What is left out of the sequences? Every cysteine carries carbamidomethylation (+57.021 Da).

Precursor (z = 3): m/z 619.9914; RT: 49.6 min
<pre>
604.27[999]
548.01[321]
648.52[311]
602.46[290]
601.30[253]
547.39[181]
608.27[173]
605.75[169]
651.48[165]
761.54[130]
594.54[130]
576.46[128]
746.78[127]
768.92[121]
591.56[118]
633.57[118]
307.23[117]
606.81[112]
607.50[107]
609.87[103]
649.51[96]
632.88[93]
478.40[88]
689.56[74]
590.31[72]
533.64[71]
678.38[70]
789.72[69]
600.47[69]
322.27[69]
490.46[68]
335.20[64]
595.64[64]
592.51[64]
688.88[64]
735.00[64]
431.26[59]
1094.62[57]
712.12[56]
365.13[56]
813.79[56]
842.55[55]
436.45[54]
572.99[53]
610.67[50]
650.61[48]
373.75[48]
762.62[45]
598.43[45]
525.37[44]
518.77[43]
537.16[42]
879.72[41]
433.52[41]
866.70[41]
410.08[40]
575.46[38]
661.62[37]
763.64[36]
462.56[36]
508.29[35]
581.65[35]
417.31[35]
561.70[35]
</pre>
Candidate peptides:
- RATGVFYALDLGGTNFR (confidence 98%)
PTMs: none
Formula: C84H128N24O24
Calculated monoisotopic mass: 1856.9533 Da
Error: -0.5 ppm
Backbone bonds with an ion: 7 of 16
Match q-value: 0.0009
Precursor neutral mass: 1856.952 Da
Order not fixed by the main ion series: R1-L9, F16-R17
Identified fragments: 322.27 -> y2; 537.16 -> y4; 594.54 -> y5; 651.48 -> y6; 490.46 -> b9^2; 1094.62 -> b10; 548.01 -> b10^2; 604.27 -> b11^2; 632.88 -> b12^2; 712.12 -> b14^2; 768.92 -> b15^2; 595.64 -> y5 iso1

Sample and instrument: The sample was taken from Trypanosoma brucei. Sample details: material: bloodstream-form cells, affinity-purified protein complexes; extract: tandem affinity purification eluate. The protein sample was treated with trypsin for digestion. Instrument = LTQ Orbitrap; fragmentation = CID. MS2 resolution: low (0.5 m/z tolerance).